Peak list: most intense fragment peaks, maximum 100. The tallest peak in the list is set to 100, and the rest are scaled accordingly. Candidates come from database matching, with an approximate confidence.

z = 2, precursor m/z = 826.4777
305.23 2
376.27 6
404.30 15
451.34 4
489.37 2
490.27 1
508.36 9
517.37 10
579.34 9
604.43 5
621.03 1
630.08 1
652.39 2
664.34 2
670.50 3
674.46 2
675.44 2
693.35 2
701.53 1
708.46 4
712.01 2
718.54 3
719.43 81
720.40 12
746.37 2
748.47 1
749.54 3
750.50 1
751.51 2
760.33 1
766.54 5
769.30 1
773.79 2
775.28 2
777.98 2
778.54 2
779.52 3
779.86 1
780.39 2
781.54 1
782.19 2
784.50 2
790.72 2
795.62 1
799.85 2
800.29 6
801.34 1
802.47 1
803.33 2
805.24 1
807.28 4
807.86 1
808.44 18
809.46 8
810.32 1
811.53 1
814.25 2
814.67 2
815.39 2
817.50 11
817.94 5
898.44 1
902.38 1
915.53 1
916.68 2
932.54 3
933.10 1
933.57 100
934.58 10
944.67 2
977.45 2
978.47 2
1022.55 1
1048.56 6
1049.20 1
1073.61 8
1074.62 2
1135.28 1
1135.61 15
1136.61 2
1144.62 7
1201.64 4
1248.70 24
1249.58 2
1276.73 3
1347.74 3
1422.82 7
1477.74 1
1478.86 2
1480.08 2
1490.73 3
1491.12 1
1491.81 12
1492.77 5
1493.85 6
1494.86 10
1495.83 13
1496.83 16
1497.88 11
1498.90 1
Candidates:
  [TMTpro]-VISDPQEAGK[TMTpro] (confidence 99%)
Modified residues: a TMTpro tag on the N-terminus and a TMTpro tag on K10
Formula: C60[13C]14H124N14[15N]4O23
Theoretical neutral mass: 1650.9438 Da
Intensity explained: 59%
Backbone bonds with an ion: 8 of 9
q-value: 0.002
Protein match: ABC transport protein BldKB (KY5_5222c, A0A291QEL2)
Termini: one end was not made by the enzyme
Order not fixed by the main ion series: P5-Q6
Labelled peaks: 376.27 a1, 404.30 b1, 451.34 y1, 508.36 y2, 517.37 b2, 579.34 y3, 604.43 b3, 708.46 y4, 719.43 b4, 720.40 b4 isotope, 817.50 parent-H2O++, 933.57 y6, 934.58 y6 isotope, 1048.56 y7, 1073.61 b7, 1074.62 b7 isotope, 1135.61 y8, 1136.61 y8 isotope, 1144.62 b8, 1201.64 b9, 1248.70 y9, 1249.58 y9 isotope

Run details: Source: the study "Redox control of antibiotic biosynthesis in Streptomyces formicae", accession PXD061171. The material is from Streptomyces formicae. Experimental condition: material: whole-cell biomass; medium: SFM agar; time: 5 days growth. Proteins were cut into peptides with trypsin. Instrument used: Orbitrap Eclipse. Fragmentation used: CID. Fragment tolerance: 0.5 m/z.